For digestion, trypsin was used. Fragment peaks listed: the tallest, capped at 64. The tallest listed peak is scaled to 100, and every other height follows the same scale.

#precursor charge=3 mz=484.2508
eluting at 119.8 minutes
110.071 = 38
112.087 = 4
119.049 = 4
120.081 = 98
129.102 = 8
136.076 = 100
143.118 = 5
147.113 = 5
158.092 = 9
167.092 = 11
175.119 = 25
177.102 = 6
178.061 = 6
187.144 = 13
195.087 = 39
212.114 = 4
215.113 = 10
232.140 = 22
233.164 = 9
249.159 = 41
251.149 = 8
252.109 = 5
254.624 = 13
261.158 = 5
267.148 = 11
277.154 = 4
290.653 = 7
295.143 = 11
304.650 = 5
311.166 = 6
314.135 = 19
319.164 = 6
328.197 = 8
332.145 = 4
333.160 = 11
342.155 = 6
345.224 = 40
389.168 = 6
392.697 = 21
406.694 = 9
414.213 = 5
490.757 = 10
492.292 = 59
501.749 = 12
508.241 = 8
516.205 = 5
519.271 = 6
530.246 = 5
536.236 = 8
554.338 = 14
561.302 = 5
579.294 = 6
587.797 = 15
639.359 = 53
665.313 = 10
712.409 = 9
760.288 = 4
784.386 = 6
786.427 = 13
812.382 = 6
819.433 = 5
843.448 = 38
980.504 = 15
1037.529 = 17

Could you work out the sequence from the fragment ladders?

Converting the precursor at m/z 484.2508 (3+) to neutral mass gives 1449.731 Da.

The y series goes from the C-terminus, and its starting value is water plus a proton (19.018):
y1 175.119: +156.101 = R
y2 232.140: +57.021 = G
y3 345.224: +113.084 = L/I
y4 492.292: +147.068 = F
y5 639.359: +147.067 = F
y6 786.427: +147.068 = F
y7 843.448: +57.021 = G
y8 980.504: +137.056 = H
y9 1037.529: +57.025 = G
Beyond the last y ion, up to the whole peptide (MH+): 413.21 = an open gap

The b-ion series, read from the N-terminus, with a start of 1.007 (one proton):
b2 277.154: +276.147 = a gap (could be L/I + Y, in either order)
b3 414.213: +137.059 = H
b? 665.313: +251.100 = a gap (could be H + N, in either order)
b? 812.382: +147.069 = F

Sequence with mass gaps: <276.147>HGHGFFFLGR. Read L as L or I.

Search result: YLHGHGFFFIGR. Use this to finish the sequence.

YL accounts for the 276.147 gap (calc. 276.147).
Total: 1449.731 Da calculated, 1449.731 Da from the precursor.

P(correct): 0.99
Fragment assignments:
Y immonium 136.08
F immonium 120.08
y4 492.29
y5 639.36
a2 249.16
y3 345.22
internal-HG 195.09
y7 843.45
H immonium 110.07
y1 175.12
y2 232.14
y9 1037.53
y8 980.50
y10^2+ 587.80
y6 786.43
internal-FF 295.14
b6^2+ 333.16
internal-HG-28 167.09
internal-FF-28 267.15
y8^2+ 490.76
b6 665.31
y2-17 215.11
b7^2+ 406.69
internal-FI-28 233.16
y1-17 158.09
y3-17 328.20
internal-LH 251.15
internal-HGHG 389.17
b7 812.38
internal-HGF 342.16
a7 784.39
y9^2+ 519.27
b3 414.21
internal-FI 261.16
b5^2+ 304.65
internal-GHG 252.11
R-17 immonium 112.09
b2 277.15
internal-HGH 332.15